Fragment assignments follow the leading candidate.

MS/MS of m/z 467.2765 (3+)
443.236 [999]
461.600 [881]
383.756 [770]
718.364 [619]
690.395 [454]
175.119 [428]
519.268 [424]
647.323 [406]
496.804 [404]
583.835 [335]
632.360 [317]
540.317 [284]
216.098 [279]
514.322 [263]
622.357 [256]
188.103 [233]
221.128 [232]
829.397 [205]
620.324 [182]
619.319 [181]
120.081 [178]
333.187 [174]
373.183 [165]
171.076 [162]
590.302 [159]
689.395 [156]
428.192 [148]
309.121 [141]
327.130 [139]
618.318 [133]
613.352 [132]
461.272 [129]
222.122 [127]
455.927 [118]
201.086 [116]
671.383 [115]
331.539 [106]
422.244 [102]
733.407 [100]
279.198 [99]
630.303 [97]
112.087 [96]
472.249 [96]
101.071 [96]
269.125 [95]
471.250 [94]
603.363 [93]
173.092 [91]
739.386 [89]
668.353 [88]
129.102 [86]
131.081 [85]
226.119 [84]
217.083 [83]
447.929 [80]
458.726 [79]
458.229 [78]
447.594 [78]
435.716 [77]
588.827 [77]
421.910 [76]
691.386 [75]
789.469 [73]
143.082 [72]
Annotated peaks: 461.60 is parent-NH3^3, 175.12 is y1, 514.32 is y8^2, 622.36 is y10^2, 373.18 is b3, 613.35 is b10^2, 461.27 is parent-H2O^3, 279.20 is y4^2, 112.09 is R-NH3 immonium
Best hit: RTDKVNELLRR
Confidence: 0.90
PTMs: none; Elemental formula: C58H106N22O18; Error: +1.5 ppm; Share of listed intensity explained: 19%; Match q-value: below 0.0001

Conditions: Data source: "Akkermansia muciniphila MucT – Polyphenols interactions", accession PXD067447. The material is from Akkermansia muciniphila ATCC BAA-835. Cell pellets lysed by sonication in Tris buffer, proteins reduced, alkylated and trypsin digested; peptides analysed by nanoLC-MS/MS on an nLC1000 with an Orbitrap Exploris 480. Recorded for this sample: strain: MucT (ATCC BAA-835); material: cells; medium: basal medium; treatment: vehicle control; time: 21 h. The sample was digested using trypsin. The instrument was Orbitrap Exploris 480, and the fragmentation method was HCD.